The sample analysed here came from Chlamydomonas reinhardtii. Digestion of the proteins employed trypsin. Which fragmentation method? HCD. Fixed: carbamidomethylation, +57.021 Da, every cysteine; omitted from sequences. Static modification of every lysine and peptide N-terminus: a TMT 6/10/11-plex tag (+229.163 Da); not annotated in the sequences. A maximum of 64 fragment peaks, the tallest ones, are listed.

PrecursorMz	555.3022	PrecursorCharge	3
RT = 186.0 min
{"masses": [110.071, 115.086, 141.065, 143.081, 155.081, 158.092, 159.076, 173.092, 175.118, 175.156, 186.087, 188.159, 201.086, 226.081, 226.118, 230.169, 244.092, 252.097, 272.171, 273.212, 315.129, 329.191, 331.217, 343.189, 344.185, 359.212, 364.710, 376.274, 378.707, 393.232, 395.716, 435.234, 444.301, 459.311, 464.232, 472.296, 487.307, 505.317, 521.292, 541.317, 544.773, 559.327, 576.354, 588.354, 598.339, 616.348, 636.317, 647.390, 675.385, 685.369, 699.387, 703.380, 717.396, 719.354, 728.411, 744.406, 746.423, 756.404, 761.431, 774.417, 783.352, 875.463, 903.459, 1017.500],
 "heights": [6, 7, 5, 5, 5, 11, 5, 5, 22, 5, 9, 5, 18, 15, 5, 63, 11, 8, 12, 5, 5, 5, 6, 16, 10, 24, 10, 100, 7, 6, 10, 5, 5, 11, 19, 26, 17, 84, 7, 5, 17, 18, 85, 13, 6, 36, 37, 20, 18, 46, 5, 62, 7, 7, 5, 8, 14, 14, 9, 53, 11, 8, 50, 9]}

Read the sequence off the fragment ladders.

From precursor m/z 555.3022 and charge 3+, the neutral mass comes to 1662.885 Da.

y ions in order from the C-terminus, measured from water plus a proton (19.018):
y1 376.274: +357.256 = K(+229.16)
y2 505.317: +129.043 = E
y3 576.354: +71.037 = A
y4 647.390: +71.036 = A
y5 761.431: +114.041 = N
Spacing between the final y ion and MH+: 902.46 = a gap, not read here

The b-ion series, read from the N-terminus, with a start of 1.007 (one proton):
b1 359.212: +358.205 = E with the terminal +229.16
b2 472.296: +113.084 = L/I
b3 559.327: +87.031 = S
b4 616.348: +57.021 = G
b5 703.380: +87.032 = S
b6 774.417: +71.037 = A
b7 903.459: +129.042 = E
b8 1017.500: +114.041 = N

The peptide comes out as ELSGSAENAAEK, calculated mass 1662.883 Da. The masses do not tell L from I, so that choice is not read from the ladders.

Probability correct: 99%
Labelled peaks: 115.09 int AA-28, 141.07 int SA-18, 143.08 int AA, 158.09 int NA-28, 159.08 int SA, 173.09 int AE-28, 186.09 int NA, 201.09 int AE, 226.08 int EN-18, 230.17 tag ion, 244.09 int EN, 315.13 int AEN, 331.22 a_1, 359.21 b_1, 376.27 y_1, 444.30 a_2, 472.30 b_2, 487.31 y_2-18, 505.32 y_2, 541.32 b_3-18, 544.77 y_9-17^2, 559.33 b_3, 576.35 y_3, 588.35 a_4, 598.34 b_4-18, 616.35 b_4, 647.39 y_4, 675.39 a_5, 685.37 b_5-18, 703.38 b_5, 744.41 y_5-17, 746.42 a_6, 756.40 b_6-18, 761.43 y_5, 774.42 b_6, 875.46 a_7, 903.46 b_7, 1017.50 b_8